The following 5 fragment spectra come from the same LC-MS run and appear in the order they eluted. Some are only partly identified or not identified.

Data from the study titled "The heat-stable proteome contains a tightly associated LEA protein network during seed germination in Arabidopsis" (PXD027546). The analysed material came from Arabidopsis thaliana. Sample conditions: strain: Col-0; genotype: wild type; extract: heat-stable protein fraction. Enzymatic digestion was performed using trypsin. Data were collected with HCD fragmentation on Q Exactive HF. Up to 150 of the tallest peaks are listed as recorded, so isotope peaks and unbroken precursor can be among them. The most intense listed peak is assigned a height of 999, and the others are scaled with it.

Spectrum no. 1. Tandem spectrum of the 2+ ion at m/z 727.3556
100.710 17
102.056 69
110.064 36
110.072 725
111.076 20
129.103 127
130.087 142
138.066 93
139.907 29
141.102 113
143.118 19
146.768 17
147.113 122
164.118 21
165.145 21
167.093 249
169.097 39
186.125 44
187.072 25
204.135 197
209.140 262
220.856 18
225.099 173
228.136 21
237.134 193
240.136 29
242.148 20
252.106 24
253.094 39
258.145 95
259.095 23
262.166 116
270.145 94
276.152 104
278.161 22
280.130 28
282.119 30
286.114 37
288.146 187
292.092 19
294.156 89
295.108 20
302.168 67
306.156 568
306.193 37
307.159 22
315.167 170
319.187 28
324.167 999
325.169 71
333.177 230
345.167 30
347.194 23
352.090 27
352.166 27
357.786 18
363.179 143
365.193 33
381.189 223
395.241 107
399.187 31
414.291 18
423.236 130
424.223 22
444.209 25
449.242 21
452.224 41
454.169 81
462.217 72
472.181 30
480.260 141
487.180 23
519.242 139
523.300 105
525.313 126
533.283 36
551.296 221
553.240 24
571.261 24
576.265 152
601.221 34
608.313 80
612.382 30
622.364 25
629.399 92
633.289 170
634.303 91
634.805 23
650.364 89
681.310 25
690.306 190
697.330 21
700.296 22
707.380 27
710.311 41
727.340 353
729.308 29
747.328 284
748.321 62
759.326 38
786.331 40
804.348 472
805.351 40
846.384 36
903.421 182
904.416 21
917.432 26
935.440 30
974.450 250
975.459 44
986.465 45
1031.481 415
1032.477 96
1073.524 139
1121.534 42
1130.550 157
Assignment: VSHVGAVGGGGGGEE[Carbamidomethyl]K (prob. 0.70); alternatively none of these (prob. 0.30)
Ion assignments: 102.06 -> E immonium, 110.07 -> H immonium, 111.08 -> H immonium M+1, 129.10 -> y1-H2O, 130.09 -> y1-NH3, 147.11 -> y1, 169.10 -> b2-H2O, 187.07 -> int GE, 209.14 -> int HV-CO, 225.10 -> int SH, 228.14 -> int VGA, 237.13 -> int HV, 294.16 -> int HVG, 306.16 -> b3-H2O, 307.16 -> b3-H2O M+1, 315.17 -> y2-H2O, 324.17 -> b3, 325.17 -> b3 M+1, 333.18 -> y2, 365.19 -> int HVGA, 381.19 -> int SHVG, 395.24 -> a4, 423.24 -> b4, 444.21 -> y3-H2O, 462.22 -> y3, 480.26 -> b5, 519.24 -> y4, 523.30 -> a6, 533.28 -> b6-H2O, 551.30 -> b6, 576.27 -> y5, 622.36 -> a7, 633.29 -> y6, 634.30 -> y14++, 634.81 -> y14++ M+1, 650.36 -> b7, 690.31 -> y7, 707.38 -> b8, 729.31 -> y8-H2O, 747.33 -> y8, 786.33 -> y9-H2O, 804.35 -> y9, 805.35 -> y9 M+1, 903.42 -> y10, 904.42 -> y10 M+1, 974.45 -> y11, 975.46 -> y11 M+1, 1031.48 -> y12, 1032.48 -> y12 M+1, 1121.53 -> b14, 1130.55 -> y13

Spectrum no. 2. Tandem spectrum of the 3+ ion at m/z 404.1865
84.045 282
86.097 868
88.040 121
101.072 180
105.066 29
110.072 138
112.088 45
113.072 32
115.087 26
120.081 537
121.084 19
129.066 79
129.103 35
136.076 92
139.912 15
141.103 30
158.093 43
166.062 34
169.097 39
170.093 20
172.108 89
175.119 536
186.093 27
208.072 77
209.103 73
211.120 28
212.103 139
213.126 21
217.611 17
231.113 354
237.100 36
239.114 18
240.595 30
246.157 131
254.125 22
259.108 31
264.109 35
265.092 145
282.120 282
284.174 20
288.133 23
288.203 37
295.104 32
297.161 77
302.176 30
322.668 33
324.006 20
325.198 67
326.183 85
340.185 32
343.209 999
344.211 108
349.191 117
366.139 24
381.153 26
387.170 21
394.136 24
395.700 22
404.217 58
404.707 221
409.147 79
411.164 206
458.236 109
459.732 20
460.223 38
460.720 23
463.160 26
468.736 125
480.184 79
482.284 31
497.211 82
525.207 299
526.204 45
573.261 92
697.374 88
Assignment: [Carbamidomethyl]-SHENIDDPAR (prob. 0.55); alternatively SH[Carbamidomethyl]ENIDDPAR (prob. 0.20); alternatively none of these (prob. 0.25)
Too few site-determining ions to place the modification firmly.
Ion assignments, taking the likeliest candidate: 84.05 -> E-H2O immonium, 86.10 -> L/I immonium, 88.04 -> D immonium, 110.07 -> H immonium, 112.09 -> R-NH3 immonium, 141.10 -> int PA-CO, 158.09 -> y1-NH3, 169.10 -> int PA, 172.11 -> y3++, 175.12 -> y1, 246.16 -> y2, 254.13 -> a2, 264.11 -> b2-H2O, 282.12 -> b2, 325.20 -> y3-H2O, 326.18 -> y3-NH3, 343.21 -> y3, 344.21 -> y3 M+1, 381.15 -> int HEN, 411.16 -> b3, 458.24 -> y4, 497.21 -> a4, 525.21 -> b4, 573.26 -> y5

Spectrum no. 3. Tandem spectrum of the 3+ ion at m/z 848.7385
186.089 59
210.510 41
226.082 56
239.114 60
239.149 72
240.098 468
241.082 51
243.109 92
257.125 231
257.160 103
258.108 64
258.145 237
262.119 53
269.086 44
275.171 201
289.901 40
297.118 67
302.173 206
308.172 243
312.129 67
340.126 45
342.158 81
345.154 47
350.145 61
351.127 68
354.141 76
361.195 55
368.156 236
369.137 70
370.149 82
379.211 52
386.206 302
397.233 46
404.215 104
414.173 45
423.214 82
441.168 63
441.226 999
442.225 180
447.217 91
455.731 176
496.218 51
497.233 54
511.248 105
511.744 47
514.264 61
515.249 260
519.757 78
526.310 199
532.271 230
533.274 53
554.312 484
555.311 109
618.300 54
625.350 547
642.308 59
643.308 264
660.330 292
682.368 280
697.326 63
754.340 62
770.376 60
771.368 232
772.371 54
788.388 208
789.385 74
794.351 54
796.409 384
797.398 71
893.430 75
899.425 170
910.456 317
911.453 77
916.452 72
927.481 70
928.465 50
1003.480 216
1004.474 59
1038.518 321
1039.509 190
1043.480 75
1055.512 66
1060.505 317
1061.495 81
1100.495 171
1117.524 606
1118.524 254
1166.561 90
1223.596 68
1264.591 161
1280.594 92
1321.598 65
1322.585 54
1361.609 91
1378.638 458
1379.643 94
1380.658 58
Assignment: [Carbamidomethyl]-VFHLAGNNQQGGFGGSQQQQEQK (prob. 0.60); alternatively VFH[Carbamidomethyl]LAGNNQQGGFGGSQQQQEQK (prob. 0.15); alternatively none of these (prob. 0.25)
Too few site-determining ions to place the modification firmly.
Ion assignments, taking the likeliest candidate: 186.09 -> int QG, 240.10 -> int QE-H2O, 243.11 -> int NQ, 257.13 -> int QQ, 257.16 -> y2-H2O, 258.11 -> int QE, 258.15 -> y2-NH3, 262.12 -> int GGF, 275.17 -> y2, 379.21 -> int HLAG, 386.21 -> y3-H2O, 404.22 -> y3, 414.17 -> int GNNQ, 423.21 -> b3-H2O, 441.23 -> b3, 442.23 -> b3 M+1, 447.22 -> b8-NH3++, 455.73 -> b8++, 511.25 -> b9-NH3++, 514.26 -> y4-H2O, 515.25 -> y4-NH3, 519.76 -> b9++, 526.31 -> a4, 532.27 -> y4, 533.27 -> y4 M+1, 554.31 -> b4, 555.31 -> b4 M+1, 625.35 -> b5, 643.31 -> y5-NH3, 660.33 -> y5, 682.37 -> b6, 770.38 -> y6-H2O, 771.37 -> b15++, 788.39 -> y6, 789.39 -> y6 M+1, 796.41 -> b7, 893.43 -> b8-NH3, 899.43 -> y7-NH3, 910.46 -> b8, 911.45 -> b8 M+1, 916.45 -> y7, 1003.48 -> y8, 1004.47 -> y8 M+1, 1038.52 -> b9, 1043.48 -> y9-NH3, 1060.51 -> y9, 1100.50 -> y10-NH3, 1117.52 -> y10, 1118.52 -> y10 M+1, 1166.56 -> b10, 1223.60 -> b11, 1264.59 -> y11, 1321.60 -> y12, 1361.61 -> y13-NH3, 1378.64 -> y13, 1379.64 -> y13 M+1, 1380.66 -> y13 M+2

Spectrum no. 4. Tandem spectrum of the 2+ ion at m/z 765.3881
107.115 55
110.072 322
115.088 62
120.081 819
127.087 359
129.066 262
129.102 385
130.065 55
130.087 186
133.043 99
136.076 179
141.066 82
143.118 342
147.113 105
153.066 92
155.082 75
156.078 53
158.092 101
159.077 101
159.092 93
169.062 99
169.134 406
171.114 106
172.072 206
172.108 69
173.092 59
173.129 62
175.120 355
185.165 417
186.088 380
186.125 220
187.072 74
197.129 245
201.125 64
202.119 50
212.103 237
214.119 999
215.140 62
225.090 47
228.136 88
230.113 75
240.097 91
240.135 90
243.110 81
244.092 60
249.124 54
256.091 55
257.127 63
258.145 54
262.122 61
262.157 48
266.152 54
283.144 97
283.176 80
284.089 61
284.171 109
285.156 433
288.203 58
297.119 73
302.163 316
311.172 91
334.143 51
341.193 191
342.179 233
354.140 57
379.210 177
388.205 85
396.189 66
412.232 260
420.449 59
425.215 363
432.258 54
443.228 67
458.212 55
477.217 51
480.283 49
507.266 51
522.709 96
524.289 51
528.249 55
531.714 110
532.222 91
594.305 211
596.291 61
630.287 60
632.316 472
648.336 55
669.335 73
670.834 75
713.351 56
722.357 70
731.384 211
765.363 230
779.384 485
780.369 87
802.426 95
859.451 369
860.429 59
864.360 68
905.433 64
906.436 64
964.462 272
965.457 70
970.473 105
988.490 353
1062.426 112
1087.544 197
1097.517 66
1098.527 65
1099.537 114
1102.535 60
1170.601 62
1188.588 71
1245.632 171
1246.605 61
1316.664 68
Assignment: [Carbamyl]-AVAGTVEGAVGYAGHK (prob. 0.90)
Ion assignments: 110.07 -> H immonium, 129.10 -> y1-H2O, 130.09 -> y1-NH3, 136.08 -> Y immonium, 147.11 -> y1, 186.13 -> a2, 212.10 -> int AGT-H2O, 214.12 -> b2, 228.14 -> int VAG, 230.11 -> int AGT, 240.14 -> int GTV-H2O, 258.15 -> int GTV, 284.17 -> y2, 285.16 -> b3, 341.19 -> y3, 342.18 -> b4, 412.23 -> y4, 425.22 -> b5-H2O, 443.23 -> b5, 524.29 -> b6-H2O, 632.32 -> y6, 731.38 -> y7, 802.43 -> y8, 859.45 -> y9, 970.47 -> y10-H2O, 988.49 -> y10, 1087.54 -> y11, 1170.60 -> y12-H2O, 1188.59 -> y12, 1245.63 -> y13, 1246.61 -> b14, 1316.66 -> y14

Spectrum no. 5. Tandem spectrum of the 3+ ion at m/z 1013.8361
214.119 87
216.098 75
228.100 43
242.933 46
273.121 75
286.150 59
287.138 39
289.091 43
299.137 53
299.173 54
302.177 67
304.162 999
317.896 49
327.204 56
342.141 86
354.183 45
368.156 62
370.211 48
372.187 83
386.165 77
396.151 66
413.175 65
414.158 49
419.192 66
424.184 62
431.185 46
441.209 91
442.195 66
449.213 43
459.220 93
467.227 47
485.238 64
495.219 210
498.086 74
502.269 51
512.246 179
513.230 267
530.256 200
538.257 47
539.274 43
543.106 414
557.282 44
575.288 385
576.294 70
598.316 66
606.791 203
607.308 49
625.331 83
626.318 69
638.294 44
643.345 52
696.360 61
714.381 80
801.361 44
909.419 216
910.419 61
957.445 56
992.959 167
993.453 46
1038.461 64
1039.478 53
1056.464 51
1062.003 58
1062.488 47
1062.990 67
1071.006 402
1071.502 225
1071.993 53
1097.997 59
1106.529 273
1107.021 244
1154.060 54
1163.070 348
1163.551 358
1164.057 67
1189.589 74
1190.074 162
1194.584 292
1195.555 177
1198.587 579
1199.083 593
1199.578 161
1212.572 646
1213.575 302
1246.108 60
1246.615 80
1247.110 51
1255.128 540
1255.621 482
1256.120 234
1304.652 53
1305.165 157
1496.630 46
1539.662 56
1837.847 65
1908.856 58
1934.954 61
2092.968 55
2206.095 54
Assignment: ASGTNVIALAGVAASAQSAADHNATVDRDER via the M+1 peak (prob. 0.90)
Ion assignments: 214.12 -> int NV, 216.10 -> b3, 273.12 -> int GTN, 286.15 -> y2-H2O, 287.14 -> y2-NH3, 299.14 -> b4-H2O, 299.17 -> int AGVA, 304.16 -> y2, 327.20 -> int NVI, 372.19 -> int GTNV, 413.18 -> b5-H2O, 414.16 -> b5-NH3, 419.19 -> y3, 431.19 -> b5, 512.25 -> b6-H2O, 513.23 -> b6-NH3, 530.26 -> b6, 538.26 -> y9++, 557.28 -> y4-H2O, 575.29 -> y4, 576.29 -> y4 M+1, 606.79 -> y10++, 625.33 -> b7-H2O, 626.32 -> b7-NH3, 643.35 -> b7, 696.36 -> b8-H2O, 714.38 -> b8, 957.45 -> y18++, 992.96 -> y19++, 993.45 -> y19++ M+1, 1062.00 -> y21-H2O++, 1062.49 -> y21-NH3++, 1062.99 -> y21-NH3++ M+1, 1071.01 -> y21++, 1071.50 -> y21++ M+1, 1098.00 -> y22-NH3++, 1106.53 -> y22++, 1107.02 -> y22++ M+1, 1154.06 -> y23-H2O++, 1163.07 -> y23++, 1189.59 -> y24-H2O++, 1190.07 -> y24-NH3++, 1194.58 -> y10-H2O, 1195.56 -> y10-NH3, 1198.59 -> y24++, 1199.08 -> y24++ M+1, 1199.58 -> y24++ M+2, 1212.57 -> y10, 1213.58 -> y10 M+1, 1246.11 -> y25-H2O++, 1246.62 -> y25-H2O++ M+1, 1247.11 -> y25-H2O++ M+2, 1255.13 -> y25++, 1255.62 -> y25++ M+1, 1256.12 -> y25++ M+2, 1304.65 -> y26++, 1305.17 -> y26++ M+1, 1539.66 -> y14-NH3